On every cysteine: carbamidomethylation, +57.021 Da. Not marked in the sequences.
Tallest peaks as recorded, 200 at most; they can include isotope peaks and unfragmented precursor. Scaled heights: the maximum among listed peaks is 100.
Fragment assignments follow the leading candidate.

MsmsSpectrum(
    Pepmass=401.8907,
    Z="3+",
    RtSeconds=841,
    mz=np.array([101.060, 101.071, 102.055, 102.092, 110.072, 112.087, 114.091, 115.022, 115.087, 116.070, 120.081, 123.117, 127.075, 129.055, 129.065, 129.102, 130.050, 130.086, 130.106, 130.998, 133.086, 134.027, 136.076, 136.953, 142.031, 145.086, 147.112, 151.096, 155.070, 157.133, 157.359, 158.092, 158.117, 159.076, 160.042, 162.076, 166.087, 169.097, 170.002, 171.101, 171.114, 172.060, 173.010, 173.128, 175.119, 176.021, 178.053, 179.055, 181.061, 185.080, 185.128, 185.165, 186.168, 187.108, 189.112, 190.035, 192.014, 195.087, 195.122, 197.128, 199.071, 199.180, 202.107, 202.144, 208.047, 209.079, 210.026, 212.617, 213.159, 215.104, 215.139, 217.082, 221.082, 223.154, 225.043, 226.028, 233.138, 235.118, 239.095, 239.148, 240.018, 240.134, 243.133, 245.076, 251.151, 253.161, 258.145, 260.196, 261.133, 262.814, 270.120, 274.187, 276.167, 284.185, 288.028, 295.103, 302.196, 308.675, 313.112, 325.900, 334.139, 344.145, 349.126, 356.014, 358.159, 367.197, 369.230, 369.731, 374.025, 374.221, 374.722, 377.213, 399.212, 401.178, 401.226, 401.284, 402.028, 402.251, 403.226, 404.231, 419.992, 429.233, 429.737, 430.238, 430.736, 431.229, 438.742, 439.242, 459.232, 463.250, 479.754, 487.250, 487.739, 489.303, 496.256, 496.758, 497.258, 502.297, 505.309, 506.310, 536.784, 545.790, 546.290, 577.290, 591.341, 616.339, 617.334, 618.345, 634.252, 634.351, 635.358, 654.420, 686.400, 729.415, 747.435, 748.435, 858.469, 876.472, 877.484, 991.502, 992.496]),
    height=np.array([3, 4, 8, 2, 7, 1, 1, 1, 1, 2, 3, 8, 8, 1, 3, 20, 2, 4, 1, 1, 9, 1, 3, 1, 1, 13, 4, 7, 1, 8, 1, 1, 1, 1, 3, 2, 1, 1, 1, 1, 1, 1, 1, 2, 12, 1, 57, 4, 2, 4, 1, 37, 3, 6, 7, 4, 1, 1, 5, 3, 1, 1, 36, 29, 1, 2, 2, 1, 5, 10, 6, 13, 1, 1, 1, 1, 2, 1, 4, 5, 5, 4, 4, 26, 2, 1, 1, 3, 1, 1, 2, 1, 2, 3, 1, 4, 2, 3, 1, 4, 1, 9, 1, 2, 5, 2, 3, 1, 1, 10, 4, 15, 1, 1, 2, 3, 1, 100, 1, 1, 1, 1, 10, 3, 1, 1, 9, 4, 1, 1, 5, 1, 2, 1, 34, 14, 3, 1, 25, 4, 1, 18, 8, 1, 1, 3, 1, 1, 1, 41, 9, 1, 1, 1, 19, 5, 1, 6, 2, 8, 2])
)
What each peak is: 175.119 [y1 +R]; 276.167 [y2 +T]; 377.213 [y3 +T]; 189.112 [y3++]; 505.309 [y4 +K]; 253.161 [y4++]; 634.351 [y5 +E]; 747.435 [y6 +I]; 374.221 [y6++]; 876.472 [y7 +E]; 438.742 [y7++]; 991.502 [y8 +D]; 496.256 [y8++]; 545.790 [y9++ +V]; 213.159 [b2 +LV]; 158.092 [y1-NH3]; 616.339 [y5-H2O]; 308.675 [y5-H2O++]; 858.469 [y7-H2O]; 429.737 [y7-H2O++]; 487.250 [y8-H2O++]; 487.739 [y8-NH3++]; 536.784 [y9-H2O++]; 185.165 [a2]; 344.145 [int VDE]; 358.159 [int DEI]; 102.055 [immonium E]; 112.087 [immonium R-NH3]; 186.168 [a2 iso1]; 374.722 [y6++ iso1]; 430.238 [y7-H2O++ iso1]; 430.736 [y7-H2O++ iso2]; 439.242 [y7++ iso1]; 496.758 [y8++ iso1]; 497.258 [y8++ iso2]; 506.310 [y4 iso1]; 546.290 [y9++ iso1]; 635.358 [y5 iso1]; 748.435 [y6 iso1]
Ranked matches:
- LVDEIEKTTR [0.99]
Mods: none | Precursor error: -0.3 ppm | Intensity explained: 39% | Bonds covered: 9 of 9 | Organism: Homo sapiens | Precursor neutral mass: 1202.650 Da

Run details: The sample was taken from Homo sapiens. Sample conditions: material: ejaculated spermatozoa. The protease used was trypsin. Fragmentation type: HCD.